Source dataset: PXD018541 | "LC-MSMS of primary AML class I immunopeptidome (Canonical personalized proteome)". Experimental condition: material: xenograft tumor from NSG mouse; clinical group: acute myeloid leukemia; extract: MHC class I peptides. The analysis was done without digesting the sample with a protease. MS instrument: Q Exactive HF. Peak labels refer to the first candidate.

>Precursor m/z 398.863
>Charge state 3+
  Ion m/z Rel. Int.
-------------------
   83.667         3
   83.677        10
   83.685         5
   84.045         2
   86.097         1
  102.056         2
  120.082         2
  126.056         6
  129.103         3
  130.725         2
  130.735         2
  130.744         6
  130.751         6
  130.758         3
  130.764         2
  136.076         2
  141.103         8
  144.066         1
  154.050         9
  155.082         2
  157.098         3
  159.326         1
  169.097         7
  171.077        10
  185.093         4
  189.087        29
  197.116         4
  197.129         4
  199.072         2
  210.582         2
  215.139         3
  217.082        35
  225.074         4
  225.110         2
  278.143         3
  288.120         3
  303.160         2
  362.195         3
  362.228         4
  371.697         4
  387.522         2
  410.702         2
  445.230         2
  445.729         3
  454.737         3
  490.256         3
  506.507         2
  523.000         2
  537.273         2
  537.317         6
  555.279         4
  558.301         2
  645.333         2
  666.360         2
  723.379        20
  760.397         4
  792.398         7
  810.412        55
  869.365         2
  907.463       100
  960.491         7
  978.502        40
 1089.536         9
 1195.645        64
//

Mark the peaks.
y_8	907.463
y_7	810.412
y_9	978.502
b_2	217.082
a_2	189.087
y_6	723.379
y_10-18	1089.536
int AP-28	141.103
y_7-18	792.398
int AP	169.097
y_9-18	960.491
y_4	537.317
int PS	185.093
int PS-28	157.098
y_6^2	362.195
b_3	288.120
F immonium	120.082
E immonium	102.056
y_5	666.360
b_2-18	199.072
y_8-18^2	445.230
E-18 immonium	84.045
y_8^3	303.160

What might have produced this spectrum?
SEAPSGESRKF
Certainty: 99%